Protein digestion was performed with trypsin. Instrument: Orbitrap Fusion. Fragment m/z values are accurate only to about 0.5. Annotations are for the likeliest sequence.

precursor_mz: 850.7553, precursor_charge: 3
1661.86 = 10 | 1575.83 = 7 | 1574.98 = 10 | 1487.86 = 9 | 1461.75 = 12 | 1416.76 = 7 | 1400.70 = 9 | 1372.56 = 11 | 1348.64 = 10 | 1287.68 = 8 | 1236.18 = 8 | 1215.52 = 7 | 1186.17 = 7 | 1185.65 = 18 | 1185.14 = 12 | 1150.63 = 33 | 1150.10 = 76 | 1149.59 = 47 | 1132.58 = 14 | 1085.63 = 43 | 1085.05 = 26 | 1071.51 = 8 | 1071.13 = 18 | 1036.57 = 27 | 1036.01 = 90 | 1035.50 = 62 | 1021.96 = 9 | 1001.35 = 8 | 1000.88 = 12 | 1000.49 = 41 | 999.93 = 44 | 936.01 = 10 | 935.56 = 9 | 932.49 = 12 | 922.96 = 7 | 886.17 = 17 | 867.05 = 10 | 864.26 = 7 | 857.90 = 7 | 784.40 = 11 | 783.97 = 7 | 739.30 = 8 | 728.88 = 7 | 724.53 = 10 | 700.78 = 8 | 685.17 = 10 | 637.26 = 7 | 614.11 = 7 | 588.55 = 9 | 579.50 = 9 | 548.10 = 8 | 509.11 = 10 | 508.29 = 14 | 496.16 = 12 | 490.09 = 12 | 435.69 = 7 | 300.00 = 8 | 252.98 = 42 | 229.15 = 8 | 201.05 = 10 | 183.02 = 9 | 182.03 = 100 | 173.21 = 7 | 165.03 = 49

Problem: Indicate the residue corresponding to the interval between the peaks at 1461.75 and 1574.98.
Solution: Between the peaks lies a gap of 113.23, matching leucine or isoleucine (L/I), for which the residue mass is 113.08.

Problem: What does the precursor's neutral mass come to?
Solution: 2549.244 Da, obtained as 3 × (m/z − 1.00728).

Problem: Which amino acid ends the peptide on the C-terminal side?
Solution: Y (tyrosine).

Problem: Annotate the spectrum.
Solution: 182.03 y1, 252.98 y2, 490.09 b5-18, 508.29 b5, 783.97 y14^2+, 784.40 b7, 935.56 b17^2+, 999.93 b18^2+, 1021.96 y18^2+, 1036.01 b19^2+, 1071.51 y10-18, 1085.05 b20^2+, 1149.59 b21^2+, 1185.14 b22^2+, 1348.64 b12, 1461.75 b13, 1574.98 b14, 1575.83 b14 isotope, 1661.86 b15

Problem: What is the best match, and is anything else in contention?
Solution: SGYEAYLVTHNLLISHAEAVEAY (99%)